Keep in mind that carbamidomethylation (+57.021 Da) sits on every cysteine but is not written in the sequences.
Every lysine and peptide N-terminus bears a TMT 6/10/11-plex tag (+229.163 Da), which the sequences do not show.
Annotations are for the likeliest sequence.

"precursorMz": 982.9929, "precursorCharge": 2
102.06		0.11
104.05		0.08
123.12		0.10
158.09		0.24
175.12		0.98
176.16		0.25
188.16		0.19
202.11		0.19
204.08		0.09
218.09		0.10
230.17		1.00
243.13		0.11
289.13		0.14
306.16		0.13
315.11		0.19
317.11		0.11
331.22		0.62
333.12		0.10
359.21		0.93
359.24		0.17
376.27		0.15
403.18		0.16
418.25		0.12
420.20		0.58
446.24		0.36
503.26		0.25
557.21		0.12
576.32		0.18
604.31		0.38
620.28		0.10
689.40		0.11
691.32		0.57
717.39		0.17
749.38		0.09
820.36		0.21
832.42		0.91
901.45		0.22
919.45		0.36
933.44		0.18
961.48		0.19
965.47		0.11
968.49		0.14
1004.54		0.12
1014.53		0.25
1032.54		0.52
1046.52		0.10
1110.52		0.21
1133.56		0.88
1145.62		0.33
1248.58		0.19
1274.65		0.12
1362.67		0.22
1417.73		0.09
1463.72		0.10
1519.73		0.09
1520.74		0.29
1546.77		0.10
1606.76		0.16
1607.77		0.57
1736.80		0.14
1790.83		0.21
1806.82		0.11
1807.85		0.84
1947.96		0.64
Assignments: y1 +R = 175.12 | y2 +M = 306.16 | y3 +N = 420.20 | y5 +AE = 620.28 | y6 +A = 691.32 | y7 +E = 820.36 | y8 +I = 933.44 | y9 +L = 1046.52 | y10 +S = 1133.56 | y11 +D = 1248.58 | y14 +GTL = 1519.73 | y15 +S = 1606.76 | b1 +E = 359.21 | b2 +S = 446.24 | b3 +G = 503.26 | b4 +T = 604.31 | b5 +L = 717.39 | b6 +D = 832.42 | b7 +S = 919.45 | b8 +L = 1032.54 | b9 +I = 1145.62 | b10 +E = 1274.65 | y1-NH3 = 158.09 | y2-NH3 = 289.13 | y3-NH3 = 403.18 | b7-H2O = 901.45 | b8-H2O = 1014.53 | a1 = 331.22 | a2 = 418.25 | a4 = 576.32 | a5 = 689.40 | a8 = 1004.54 | internal-IE = 243.13 | E immonium = 102.06 | M immonium = 104.05 | cleaved tag = 230.17
Shortlist: {"ESGTLDSLIEAAENMR": "99%"}
Mods: only the fixed ones | Cleavages seen: 14 of 15 | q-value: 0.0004 | From protein: Coatomer subunit beta' (NEMVEDRAFT_v1g239070, A7RL77) | Species: Nematostella vectensis | Measured neutral mass: 1963.971 Da | Stretches of unproven order: A12-E13

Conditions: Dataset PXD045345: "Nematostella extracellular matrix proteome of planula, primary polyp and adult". The biological source of the sample is Nematostella vectensis. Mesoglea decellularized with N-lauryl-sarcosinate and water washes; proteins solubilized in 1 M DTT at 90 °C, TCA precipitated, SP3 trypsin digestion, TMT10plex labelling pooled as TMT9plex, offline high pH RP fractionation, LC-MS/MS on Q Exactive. Recorded for this sample: material: decellularized mesoglea (extracellular matrix). Proteolysis: trypsin. Acquired on Q Exactive.